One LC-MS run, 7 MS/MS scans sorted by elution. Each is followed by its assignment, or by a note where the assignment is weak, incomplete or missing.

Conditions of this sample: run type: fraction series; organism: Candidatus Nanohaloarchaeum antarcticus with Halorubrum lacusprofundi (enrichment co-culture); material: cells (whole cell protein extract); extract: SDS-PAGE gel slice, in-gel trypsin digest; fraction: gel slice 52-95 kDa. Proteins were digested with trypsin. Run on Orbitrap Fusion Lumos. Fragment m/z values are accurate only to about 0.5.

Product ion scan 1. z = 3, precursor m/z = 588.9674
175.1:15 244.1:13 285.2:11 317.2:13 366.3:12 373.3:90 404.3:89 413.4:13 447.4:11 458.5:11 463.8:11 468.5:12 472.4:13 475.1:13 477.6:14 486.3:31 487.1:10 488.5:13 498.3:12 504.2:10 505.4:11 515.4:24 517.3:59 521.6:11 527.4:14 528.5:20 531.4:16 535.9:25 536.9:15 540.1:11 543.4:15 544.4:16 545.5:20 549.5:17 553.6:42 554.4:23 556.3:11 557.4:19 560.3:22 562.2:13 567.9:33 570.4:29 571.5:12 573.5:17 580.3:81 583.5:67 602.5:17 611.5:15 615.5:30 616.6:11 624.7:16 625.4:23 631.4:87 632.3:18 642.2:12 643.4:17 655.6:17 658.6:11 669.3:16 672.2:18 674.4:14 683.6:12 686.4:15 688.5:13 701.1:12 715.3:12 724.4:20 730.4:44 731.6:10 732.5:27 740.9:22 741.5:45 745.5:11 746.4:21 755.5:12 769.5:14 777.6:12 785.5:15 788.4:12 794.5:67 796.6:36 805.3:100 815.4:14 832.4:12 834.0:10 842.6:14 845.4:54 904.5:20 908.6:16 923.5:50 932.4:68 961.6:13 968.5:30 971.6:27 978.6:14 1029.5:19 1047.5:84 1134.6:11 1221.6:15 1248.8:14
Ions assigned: y1 +R at 175.1 | y3 +AA at 317.2 | y4 +S at 404.3 | y5 +I at 517.3 | y6 +N at 631.4 | y7 +Y at 794.5 | y8 +E at 923.5 | y12++ at 683.6 | y13++ +D at 740.9 | y14++ +K at 805.3 | b2 +[Carbamidomethyl]-VK at 285.2 | b5 +DKD at 643.4 | b7 +AQ at 842.6 | b8 +E at 971.6 | b8++ at 486.3 | b9 +Y at 1134.6 | b9++ at 567.9 | a6 at 686.4 | y6 isotope at 632.3
Ranked matches:
1. [Carbamidomethyl]-VKDKDAQEYNISAAR | leaning
2. VK[Carbamidomethyl]DKDAQEYNISAAR | doubtful

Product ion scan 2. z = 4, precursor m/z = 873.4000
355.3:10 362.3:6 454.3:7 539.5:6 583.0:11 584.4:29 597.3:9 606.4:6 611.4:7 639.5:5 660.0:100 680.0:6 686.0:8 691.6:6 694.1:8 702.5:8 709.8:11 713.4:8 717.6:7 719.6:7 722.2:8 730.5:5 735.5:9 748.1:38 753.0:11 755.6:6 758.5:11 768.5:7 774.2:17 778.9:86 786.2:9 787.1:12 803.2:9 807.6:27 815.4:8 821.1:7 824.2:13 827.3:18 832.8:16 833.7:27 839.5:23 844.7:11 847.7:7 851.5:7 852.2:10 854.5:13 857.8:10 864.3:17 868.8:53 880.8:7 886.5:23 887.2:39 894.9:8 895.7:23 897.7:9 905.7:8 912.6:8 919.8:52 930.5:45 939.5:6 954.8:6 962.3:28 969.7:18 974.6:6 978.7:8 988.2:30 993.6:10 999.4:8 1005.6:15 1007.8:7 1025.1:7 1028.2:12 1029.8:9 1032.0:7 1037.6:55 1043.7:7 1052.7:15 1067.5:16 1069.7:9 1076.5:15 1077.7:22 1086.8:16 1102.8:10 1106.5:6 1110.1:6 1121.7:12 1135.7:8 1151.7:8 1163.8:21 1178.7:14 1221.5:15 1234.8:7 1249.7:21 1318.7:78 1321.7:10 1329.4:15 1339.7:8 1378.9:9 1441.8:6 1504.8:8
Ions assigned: y5 at 584.4 | y6 +E at 713.4 | y8 +GC[Carbamidomethyl] at 930.5 | y9 +H at 1067.5 | y10++ +P at 583.0 | y11 +G at 1221.5 | y11++ at 611.4 | y12 +P at 1318.7 | y12++ at 660.0 | y14 +SV at 1504.8 | y14++ at 753.0 | y16+++ +HF at 597.3 | y18++ +GE at 988.2 | y19++ +E at 1052.7 | y20+++ +H at 748.1 | y21++ +D at 1178.7 | y23+++ +TI at 857.8 | y24++ +S at 1329.4 | y25++ +V at 1378.9 | b5 at 606.4 | b11 at 1249.7 | b12++ +H at 694.1 | b13++ +E at 758.5 | b14++ +G at 787.1 | b15++ +E at 851.5 | b19++ at 1086.8 | b21++ +PG at 1163.8 | b26+++ at 969.7 | y19-H2O++ at 1043.7 | b3-H2O at 362.3 | b7-H2O at 815.4 | b18-H2O++ at 1028.2 | b19-H2O++ at 1077.7 | y25+++ or b16++ at 919.8 | b17++ or a9 at 993.6 | prec-H2O++++ at 868.8
Ranked matches:
1. YTDPEKVSTIDHEGEHFSVPGPHGC[Carbamidomethyl]EPSPQR with an M+1 precursor | confident
Modified residues: carbamidomethylation on C25
Matched intensity: 48%
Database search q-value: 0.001

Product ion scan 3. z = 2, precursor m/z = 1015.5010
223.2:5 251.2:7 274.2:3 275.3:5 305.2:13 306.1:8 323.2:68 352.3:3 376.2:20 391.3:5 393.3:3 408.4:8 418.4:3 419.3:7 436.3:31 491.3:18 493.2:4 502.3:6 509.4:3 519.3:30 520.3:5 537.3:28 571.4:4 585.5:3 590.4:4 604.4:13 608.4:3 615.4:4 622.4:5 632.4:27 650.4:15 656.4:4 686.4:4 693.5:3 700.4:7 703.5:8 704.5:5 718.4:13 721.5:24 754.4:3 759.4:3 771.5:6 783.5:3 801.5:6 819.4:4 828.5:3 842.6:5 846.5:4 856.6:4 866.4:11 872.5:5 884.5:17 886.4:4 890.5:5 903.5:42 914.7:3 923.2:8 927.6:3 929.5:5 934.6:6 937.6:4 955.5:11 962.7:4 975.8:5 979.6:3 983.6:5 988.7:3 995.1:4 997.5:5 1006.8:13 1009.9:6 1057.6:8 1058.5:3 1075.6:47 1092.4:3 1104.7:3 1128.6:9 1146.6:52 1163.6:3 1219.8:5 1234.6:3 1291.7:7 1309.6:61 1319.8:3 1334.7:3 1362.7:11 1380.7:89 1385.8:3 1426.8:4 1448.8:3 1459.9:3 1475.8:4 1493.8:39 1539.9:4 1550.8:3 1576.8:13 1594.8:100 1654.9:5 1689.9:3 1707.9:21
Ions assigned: no ion series assigned
Ranked matches: not identified

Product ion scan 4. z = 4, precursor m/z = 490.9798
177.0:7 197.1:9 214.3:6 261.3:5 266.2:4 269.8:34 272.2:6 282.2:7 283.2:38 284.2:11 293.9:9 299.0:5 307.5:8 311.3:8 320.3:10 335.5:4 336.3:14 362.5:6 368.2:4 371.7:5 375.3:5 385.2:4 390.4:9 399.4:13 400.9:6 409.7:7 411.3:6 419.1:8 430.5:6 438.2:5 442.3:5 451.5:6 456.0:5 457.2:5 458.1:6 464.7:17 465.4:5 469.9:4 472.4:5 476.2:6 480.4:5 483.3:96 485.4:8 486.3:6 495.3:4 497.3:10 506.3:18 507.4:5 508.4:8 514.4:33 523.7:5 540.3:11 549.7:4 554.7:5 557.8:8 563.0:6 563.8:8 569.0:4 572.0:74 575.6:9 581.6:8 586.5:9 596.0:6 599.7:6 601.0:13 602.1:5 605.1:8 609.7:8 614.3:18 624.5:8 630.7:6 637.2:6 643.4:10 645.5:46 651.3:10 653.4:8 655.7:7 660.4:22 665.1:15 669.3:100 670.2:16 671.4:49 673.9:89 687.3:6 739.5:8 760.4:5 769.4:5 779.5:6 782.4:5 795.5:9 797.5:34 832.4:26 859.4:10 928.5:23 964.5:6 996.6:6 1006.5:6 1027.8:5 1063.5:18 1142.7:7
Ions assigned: y2 +HK at 284.2 | y4 +NV at 497.3 | y5 +Y at 660.4 | y6 +H at 797.5 | y6++ at 399.4 | y7 +M at 928.5 | y8++ +V at 514.4 | y9 +D at 1142.7 | y9++ at 572.0 | y10++ +F at 645.5 | y11++ +G at 673.9 | y12++ +M at 739.5 | b2 +GR at 214.3 | b3 +P at 311.3 | b4 +G at 368.2 | b5 +D at 483.3 | b6 +M at 614.3 | b7 +G at 671.4 | b7++ at 336.3 | b8++ +F at 409.7 | y2-H2O at 266.2 | y5-NH3 at 643.4 | y11-H2O++ at 665.1 | b2-NH3 at 197.1 | a3 at 283.2
Ranked matches:
1. GRPGDMGFDVMHYNVHK with an M+1 precursor | confident
Modified residues: none
Matched intensity: 49%
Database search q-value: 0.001

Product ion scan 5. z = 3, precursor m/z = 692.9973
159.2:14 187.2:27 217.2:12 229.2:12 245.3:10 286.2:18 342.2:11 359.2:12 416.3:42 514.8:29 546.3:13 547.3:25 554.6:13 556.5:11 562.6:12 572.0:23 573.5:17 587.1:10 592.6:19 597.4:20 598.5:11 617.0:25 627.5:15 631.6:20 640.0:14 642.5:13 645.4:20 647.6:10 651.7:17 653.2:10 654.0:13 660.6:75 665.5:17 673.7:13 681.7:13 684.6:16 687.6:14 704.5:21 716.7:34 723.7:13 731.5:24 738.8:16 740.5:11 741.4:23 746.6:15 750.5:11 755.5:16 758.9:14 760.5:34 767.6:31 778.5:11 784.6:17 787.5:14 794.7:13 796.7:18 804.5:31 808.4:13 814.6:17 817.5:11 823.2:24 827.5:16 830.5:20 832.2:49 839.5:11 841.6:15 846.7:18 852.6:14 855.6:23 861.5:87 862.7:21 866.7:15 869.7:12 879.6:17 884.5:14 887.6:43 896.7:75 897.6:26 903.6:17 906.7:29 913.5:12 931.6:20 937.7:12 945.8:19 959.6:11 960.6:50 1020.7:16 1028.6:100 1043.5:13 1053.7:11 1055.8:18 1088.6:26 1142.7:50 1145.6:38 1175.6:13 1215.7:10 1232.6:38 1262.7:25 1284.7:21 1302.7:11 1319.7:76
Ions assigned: y4 at 597.4 | y5 +Y at 760.5 | y6 +T at 861.5 | y7 +V at 960.6 | y8 +Q at 1088.6 | y9 +G at 1145.6 | y9++ at 573.5 | y10 +S at 1232.6 | y10++ at 617.0 | y11 +S at 1319.7 | y11++ at 660.6 | y12++ +I at 716.7 | y13++ +T at 767.6 | y14++ +E at 832.2 | y15++ +E at 896.7 | b2 +DA at 187.2 | b3 +V at 286.2 | y15-H2O++ at 887.6 | a2 at 159.2 | y6 isotope at 862.7
Ranked matches:
1. DAVEETISSGQVTYDLH[Carbamidomethyl]R | tentative
2. DAVEETISSGQVTYD[Carbamidomethyl]LHR | doubtful

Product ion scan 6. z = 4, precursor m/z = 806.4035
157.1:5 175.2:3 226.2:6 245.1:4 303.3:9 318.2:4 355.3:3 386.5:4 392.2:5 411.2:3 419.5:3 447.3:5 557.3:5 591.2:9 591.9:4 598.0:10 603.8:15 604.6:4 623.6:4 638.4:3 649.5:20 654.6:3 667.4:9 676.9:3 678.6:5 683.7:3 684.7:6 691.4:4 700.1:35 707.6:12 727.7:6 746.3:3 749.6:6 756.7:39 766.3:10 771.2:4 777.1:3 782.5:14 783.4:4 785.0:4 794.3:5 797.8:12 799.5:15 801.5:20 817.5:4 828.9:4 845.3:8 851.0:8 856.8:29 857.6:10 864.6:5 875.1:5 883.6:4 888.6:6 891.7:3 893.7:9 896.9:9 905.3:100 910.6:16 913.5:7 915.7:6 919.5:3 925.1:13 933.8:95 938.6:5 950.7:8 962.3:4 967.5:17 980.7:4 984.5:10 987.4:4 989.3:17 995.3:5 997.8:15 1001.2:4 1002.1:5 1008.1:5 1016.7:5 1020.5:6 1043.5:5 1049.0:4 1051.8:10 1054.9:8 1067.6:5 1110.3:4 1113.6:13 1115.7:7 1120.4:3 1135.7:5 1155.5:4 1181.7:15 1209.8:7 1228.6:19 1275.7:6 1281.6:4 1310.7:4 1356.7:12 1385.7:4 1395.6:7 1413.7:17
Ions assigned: y2 +KR at 303.3 | y11++ at 649.5 | y12++ +T at 700.1 | y13++ +I at 756.7 | y15++ +VT at 856.8 | y16++ +P at 905.3 | y16+++ at 603.8 | y17++ +G at 933.8 | y18++ +Q at 997.8 | y19++ +D at 1054.9 | y24++ at 1275.7 | y25+++ +K at 893.7 | b3 +SDD at 318.2 | b4 +E at 447.3 | b9 at 913.5 | b10 +A at 984.5 | b11 +E at 1113.6 | b12 +D at 1228.6 | b13 +Q at 1356.7 | b14 +G at 1413.7 | b14++ at 707.6 | y1-H2O at 157.1 | b10-NH3 at 967.5
Ranked matches:
1. SDDEPKPGSAEDQGPVTITPELADRLAEKR with an M+1 precursor | confident
Modified residues: none
Matched intensity: 51%
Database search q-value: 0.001

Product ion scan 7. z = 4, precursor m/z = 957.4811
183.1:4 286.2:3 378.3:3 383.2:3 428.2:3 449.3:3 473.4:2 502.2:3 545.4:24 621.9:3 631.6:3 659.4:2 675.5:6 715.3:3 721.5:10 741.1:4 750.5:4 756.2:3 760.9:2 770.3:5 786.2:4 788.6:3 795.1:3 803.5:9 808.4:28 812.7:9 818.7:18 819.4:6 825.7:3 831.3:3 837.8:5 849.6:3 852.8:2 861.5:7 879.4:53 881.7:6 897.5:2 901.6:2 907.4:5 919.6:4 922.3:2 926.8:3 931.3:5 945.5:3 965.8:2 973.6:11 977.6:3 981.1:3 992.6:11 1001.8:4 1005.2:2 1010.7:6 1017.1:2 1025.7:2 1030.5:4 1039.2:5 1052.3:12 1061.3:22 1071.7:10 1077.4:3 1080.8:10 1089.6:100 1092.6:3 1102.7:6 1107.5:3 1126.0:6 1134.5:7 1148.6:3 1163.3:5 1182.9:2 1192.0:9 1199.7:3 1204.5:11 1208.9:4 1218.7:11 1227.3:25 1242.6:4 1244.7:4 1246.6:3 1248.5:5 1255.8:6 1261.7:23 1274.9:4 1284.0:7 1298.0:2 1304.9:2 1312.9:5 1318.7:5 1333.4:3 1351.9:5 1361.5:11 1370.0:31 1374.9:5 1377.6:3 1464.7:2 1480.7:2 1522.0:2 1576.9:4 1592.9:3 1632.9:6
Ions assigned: y4 at 378.3 | y5 +A at 449.3 | y8 +GNT at 721.5 | y9 +S at 808.4 | y10 +A at 879.4 | y11 +I at 992.6 | y12 +P at 1089.6 | y12++ at 545.4 | y13 +D[Carbamidomethyl] at 1261.7 | y32++ at 1576.9 | b7 at 675.5 | b8 +Q at 803.5 | b10 +GL at 973.6 | b11 +E at 1102.7 | b21++ at 1010.7 | b22++ +T at 1061.3 | b24++ +FN at 1192.0 | b25++ +A at 1227.3 | b25+++ at 818.7 | b27++ +LD[Carbamidomethyl] at 1370.0 | y12-H2O at 1071.7 | y13-NH3 at 1244.7 | b2-NH3 at 183.1 | b22-H2O++ at 1052.3
Ranked matches:
1. AKTSTSVQGLEGSDTLKGTSATFNALD[Carbamidomethyl]PIASGNTASGSK | fairly confident
Modified residues: carbamidomethylation on D27
Precursor error: +2.2 ppm
Matched intensity: 58%
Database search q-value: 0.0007